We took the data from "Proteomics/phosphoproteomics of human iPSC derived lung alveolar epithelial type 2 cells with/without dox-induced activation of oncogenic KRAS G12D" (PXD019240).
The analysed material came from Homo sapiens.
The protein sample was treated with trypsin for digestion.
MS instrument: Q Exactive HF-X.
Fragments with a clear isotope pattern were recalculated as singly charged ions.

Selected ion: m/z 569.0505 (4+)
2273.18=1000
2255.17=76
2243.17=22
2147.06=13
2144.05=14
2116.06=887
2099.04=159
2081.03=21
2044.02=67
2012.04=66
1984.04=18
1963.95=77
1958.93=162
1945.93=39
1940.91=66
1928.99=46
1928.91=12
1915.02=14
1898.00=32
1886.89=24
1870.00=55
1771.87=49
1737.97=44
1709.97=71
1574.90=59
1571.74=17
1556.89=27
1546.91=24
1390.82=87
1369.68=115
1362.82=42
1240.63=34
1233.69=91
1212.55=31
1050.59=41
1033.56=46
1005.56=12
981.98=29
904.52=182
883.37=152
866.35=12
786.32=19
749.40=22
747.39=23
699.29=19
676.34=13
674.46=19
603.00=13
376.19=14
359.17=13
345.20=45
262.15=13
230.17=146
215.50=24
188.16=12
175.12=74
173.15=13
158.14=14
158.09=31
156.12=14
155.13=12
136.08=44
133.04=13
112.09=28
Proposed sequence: [TMT6plex]-DK[TMT6plex]SDEK[TMT6plex]PSYC[Carbamidomethyl]NSR (0.99)
Modifications: a TMT 6/10/11-plex tag on the N-terminus, a TMT 6/10/11-plex tag on K2, a TMT 6/10/11-plex tag on K6 and carbamidomethylation on C10
Chemical formula: C87[13C]12H160N23[15N]3O32S
Monoisotopic mass: 2272.1726 Da
Share of listed intensity explained: 56%
Bonds covered: 11 of 12
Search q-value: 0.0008
From protein: Prolow-density lipoprotein receptor-related protein 1 (LRP1, Q07954)
Protein's organism: Homo sapiens
Peak labels: 2273.18: prec, 904.52: b4, 883.37: y7, 230.17: intact tag, 1369.68: y9, 1390.82: b6, 175.12: y1, 1709.97: a9, 2012.04: b11, 1574.90: b8, 1870.00: a10, 1033.56: b5, 1928.99: y12, 345.20: b1, 136.08: immonium Y, 1737.97: b9, 1362.82: a6, 1240.63: y8, 1898.00: b10, 158.09: y1-NH3, 112.09: immonium R-NH3, 1556.89: b8-H2O, 1546.91: a8, 786.32: y6, 699.29: y5, 674.46: a2, 1984.04: a11, 1571.74: y11, 376.19: y3, 359.17: y3-NH3, 133.04: immonium C(cam), 676.34: y9-H2O 2+, 262.15: y2, 1005.56: a5, 866.35: y7-NH3